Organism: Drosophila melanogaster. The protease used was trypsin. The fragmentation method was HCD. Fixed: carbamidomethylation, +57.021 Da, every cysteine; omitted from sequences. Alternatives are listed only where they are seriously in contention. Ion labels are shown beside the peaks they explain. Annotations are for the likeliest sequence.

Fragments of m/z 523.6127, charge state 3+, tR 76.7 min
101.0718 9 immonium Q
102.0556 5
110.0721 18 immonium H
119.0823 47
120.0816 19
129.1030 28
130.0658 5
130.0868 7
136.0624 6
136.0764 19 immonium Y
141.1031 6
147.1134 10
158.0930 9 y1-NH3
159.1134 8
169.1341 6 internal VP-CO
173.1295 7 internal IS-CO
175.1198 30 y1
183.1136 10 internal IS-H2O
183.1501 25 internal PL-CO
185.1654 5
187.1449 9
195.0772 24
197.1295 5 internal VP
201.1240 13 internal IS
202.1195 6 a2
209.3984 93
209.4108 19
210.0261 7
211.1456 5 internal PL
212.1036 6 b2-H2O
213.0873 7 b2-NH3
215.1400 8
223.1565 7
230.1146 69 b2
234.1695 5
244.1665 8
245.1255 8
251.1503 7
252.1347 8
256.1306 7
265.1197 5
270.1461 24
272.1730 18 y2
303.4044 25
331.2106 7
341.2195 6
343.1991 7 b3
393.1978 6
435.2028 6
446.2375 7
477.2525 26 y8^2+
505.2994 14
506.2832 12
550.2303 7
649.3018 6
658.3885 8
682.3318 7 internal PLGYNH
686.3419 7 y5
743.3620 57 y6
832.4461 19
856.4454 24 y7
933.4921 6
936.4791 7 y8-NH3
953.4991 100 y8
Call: TQISSVPLGYNHPR, probability 99%
Theoretical neutral mass: 1567.8107 Da
Mass error: +3.6 ppm
Matched intensity: 49%
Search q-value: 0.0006
Observed mass: 1567.816 Da